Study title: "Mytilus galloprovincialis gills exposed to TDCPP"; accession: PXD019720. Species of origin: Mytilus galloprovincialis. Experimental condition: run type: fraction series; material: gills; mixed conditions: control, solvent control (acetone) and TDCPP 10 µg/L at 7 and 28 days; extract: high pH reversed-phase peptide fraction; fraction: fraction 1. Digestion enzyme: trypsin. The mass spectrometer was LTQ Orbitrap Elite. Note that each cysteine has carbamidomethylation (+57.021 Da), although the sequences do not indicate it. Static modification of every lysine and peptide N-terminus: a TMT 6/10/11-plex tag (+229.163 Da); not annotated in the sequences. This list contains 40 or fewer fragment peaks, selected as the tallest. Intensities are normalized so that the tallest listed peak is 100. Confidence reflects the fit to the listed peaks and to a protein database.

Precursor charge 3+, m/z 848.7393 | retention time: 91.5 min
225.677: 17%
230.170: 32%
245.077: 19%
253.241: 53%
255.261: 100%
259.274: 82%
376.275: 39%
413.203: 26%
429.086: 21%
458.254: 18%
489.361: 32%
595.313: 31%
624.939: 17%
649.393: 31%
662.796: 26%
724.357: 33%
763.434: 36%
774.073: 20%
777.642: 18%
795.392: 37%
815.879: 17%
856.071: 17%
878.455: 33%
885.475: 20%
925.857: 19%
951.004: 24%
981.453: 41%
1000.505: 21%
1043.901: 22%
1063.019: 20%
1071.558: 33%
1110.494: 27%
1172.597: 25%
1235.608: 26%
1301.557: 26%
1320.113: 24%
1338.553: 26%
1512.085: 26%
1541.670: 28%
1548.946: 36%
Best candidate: NNHEAADEQADELDNCLK
P(correct): 0.99
Modified residues: only the fixed ones | Precursor mass error: -0.1 ppm | Bond coverage: 12 of 17 | Source protein: Template-activating factor I (MGAL_10B048940, A0A8B6HGW7) | Residues: 23-40 | Observed mass: 2543.196 Da | Order not fixed by the main ion series: N1-N2, A6-D7, Q9-A10, D11-L13
Ions assigned: y(1) (376.275), y(2) (489.361), y(3) (649.393), y(4) (763.434), y(5) (878.455), y(8) (1235.608), b(2) (458.254), b(3) (595.313), b(4) (724.357), b(5) (795.392), b(7) (981.453), b(8) (1110.494), tag ion (230.170)